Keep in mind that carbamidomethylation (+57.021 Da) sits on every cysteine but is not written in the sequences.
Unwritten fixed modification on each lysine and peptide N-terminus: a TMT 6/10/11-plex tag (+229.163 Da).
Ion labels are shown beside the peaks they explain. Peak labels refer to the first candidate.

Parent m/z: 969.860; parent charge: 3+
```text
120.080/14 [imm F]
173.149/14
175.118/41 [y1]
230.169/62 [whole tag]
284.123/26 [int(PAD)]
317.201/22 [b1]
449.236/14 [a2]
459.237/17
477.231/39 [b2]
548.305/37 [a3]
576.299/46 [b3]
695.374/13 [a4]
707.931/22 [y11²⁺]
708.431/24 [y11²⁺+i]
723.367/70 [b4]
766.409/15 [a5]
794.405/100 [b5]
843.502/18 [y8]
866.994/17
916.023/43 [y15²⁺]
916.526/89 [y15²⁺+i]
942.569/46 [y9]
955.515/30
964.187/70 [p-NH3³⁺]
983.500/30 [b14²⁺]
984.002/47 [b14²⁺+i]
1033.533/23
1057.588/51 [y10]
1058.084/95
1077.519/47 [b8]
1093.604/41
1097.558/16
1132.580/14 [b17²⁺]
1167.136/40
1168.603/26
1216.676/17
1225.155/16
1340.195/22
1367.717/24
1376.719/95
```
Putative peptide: SCVFAPADVTSEKDVQAALTLAR 99%
PTMs: only the fixed ones; Formula: C121[13C]8H213N31[15N]2O40S; Calculated monoisotopic mass: 2906.5577 Da; Explained intensity: 67%; Cleavages seen: 12 of 22; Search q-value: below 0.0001; Species: Felis catus; Measured neutral mass: 2906.558 Da

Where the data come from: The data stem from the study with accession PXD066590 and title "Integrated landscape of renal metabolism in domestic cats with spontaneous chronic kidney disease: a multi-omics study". The origin of the sample is Felis catus. Sample conditions: material: kidney cortex. For digestion, trypsin was used. Analysis was carried out on Orbitrap Fusion Lumos.